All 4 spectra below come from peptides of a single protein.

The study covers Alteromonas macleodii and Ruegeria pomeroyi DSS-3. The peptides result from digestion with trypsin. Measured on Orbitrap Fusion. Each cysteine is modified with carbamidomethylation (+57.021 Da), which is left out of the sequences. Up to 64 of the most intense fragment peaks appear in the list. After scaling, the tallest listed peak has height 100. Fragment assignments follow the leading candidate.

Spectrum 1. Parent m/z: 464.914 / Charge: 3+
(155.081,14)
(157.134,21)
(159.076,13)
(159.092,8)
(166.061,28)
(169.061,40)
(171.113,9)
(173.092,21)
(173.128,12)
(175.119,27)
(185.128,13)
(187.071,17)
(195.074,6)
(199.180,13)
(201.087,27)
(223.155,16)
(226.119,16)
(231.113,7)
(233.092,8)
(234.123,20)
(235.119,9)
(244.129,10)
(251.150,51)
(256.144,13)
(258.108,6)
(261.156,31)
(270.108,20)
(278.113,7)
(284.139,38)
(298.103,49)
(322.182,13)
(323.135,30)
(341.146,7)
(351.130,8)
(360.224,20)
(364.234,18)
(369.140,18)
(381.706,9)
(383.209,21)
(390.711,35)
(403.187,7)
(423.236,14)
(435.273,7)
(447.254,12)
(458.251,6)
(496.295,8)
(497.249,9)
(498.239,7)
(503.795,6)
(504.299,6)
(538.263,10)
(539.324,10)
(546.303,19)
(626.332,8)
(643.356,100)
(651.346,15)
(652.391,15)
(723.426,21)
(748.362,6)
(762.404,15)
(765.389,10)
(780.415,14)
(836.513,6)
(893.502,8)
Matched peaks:
y2: 261.156
y3: 360.224
y4: 546.303
y5: 643.356
y5++: 322.182
y6: 780.415
y6++: 390.711
y7: 893.502
y7++: 447.254
y8++: 503.795
b2: 187.071
y2-NH3: 244.129
y5-NH3: 626.332
b2-H2O: 169.061
b3-H2O: 298.103
b4-H2O: 369.140
a2: 159.076
int(GEA): 258.108
int(IIH): 364.234
int(PWV): 383.209
int(AIIH): 435.273
int(PWVN): 497.249
Imm-W: 159.092
y8++ isotope: 504.299
Candidates, best first:
1. EGEAIIHPWVNK - 99%

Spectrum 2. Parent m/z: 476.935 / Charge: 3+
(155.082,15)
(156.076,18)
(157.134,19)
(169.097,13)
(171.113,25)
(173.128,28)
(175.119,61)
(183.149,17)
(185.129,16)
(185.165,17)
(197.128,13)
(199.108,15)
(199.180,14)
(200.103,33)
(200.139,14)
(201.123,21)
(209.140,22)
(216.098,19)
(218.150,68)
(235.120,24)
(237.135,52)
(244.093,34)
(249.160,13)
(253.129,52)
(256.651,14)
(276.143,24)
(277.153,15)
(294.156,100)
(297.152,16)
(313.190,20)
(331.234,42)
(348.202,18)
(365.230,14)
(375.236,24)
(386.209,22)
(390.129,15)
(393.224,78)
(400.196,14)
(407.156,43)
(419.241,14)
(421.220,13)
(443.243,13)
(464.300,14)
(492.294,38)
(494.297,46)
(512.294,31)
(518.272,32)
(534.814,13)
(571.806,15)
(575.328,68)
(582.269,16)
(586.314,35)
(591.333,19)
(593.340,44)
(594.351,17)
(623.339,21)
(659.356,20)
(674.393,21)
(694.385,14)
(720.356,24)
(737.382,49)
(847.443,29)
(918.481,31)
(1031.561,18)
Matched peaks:
y2: 218.150
y3: 331.234
y4: 494.297
y5: 623.339
y6: 737.382
b3: 294.156
b4: 393.224
b5: 492.294
b6: 593.340
y2-H2O: 200.139
y2-NH3: 201.123
y6-NH3: 720.356
b3-H2O: 276.143
b6-H2O: 575.328
b7-H2O: 674.393
a4: 365.230
a5: 464.300
int(NEY): 407.156
Candidates, best first:
1. GVHVVTVNEYLAK - 99%

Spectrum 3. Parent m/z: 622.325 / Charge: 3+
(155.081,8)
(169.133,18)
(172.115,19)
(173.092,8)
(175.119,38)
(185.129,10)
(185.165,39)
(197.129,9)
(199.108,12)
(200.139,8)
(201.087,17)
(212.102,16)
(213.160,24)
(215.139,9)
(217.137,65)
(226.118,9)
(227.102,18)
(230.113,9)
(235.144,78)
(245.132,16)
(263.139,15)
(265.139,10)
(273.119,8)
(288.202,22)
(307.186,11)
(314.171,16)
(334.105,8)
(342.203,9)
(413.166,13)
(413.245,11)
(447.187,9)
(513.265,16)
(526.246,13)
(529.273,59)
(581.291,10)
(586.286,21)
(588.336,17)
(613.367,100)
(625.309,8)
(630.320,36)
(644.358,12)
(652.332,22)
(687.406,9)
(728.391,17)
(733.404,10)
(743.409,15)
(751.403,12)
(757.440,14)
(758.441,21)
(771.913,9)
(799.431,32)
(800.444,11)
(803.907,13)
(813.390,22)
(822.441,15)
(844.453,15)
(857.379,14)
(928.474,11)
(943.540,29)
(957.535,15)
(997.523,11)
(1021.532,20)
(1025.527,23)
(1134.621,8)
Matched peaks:
y1: 175.119
y2: 288.202
y5: 613.367
y5++: 307.186
y6: 728.391
y7: 799.431
y8: 928.474
y9: 1025.527
y9++: 513.265
b2: 213.160
b3: 342.203
b8-H2O: 822.441
a2: 185.165
int(LEA): 314.171
int(PEAD): 413.166
Candidates, best first:
1. VLEALAENPEADPVELR - 99%

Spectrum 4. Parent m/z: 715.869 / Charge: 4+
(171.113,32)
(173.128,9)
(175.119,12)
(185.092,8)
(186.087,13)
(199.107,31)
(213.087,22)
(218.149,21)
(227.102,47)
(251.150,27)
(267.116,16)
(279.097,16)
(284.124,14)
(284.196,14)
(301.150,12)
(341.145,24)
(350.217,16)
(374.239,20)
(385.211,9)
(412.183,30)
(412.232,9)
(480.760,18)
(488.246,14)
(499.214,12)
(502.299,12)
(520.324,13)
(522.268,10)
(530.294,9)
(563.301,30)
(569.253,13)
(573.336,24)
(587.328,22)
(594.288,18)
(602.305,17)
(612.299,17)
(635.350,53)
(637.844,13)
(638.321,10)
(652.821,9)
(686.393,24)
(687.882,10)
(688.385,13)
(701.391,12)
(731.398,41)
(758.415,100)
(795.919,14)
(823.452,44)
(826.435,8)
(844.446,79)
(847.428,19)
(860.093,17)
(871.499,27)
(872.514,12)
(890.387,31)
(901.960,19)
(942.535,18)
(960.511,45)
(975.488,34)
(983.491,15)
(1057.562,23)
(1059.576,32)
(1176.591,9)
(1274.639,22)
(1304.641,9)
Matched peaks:
y1: 175.119
y5: 587.328
y6: 686.393
y7: 823.452
y7++: 412.232
y8: 960.511
y8++: 480.760
y9: 1059.576
y9++: 530.294
y12++: 687.882
y13++: 731.398
y14++: 795.919
y15++: 844.446
y15+++: 563.301
y16++: 901.960
y17++: 983.491
b2: 171.113
b3: 284.196
int(PEG): 284.124
int(PEGQ): 412.183
int(PEGQS): 499.214
int(PEGQSL): 612.299
y12++ isotope: 688.385
Candidates, best first:
1. GLLPEGQSLYDPESTTIVHHVNQGLR - 99%
Another precursor seems to contribute: LHVGLDPDQLDALGQAQGVAK (3+), giving y2 218.149, b2 251.150, b3 350.217, y4 374.239, y5 502.299, b5 520.324, y6 573.336, b6 635.350, y7 701.391, y8 758.415, b8 847.428, y9 871.499, y10 942.535, b9 975.488, y11 1057.562, b12 1274.639

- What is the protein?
  Protein translocase subunit SecA 1 (secA1, Q5LWK0, Ruegeria pomeroyi).

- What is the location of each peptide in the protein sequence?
  GVHVVTVNEYLAK (127-139), GLLPEGQSLYDPESTTIVHHVNQGLR (280-305), VLEALAENPEADPVELR (513-529), EGEAIIHPWVNK (609-620).

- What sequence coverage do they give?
  68 of its 901 residues (8%).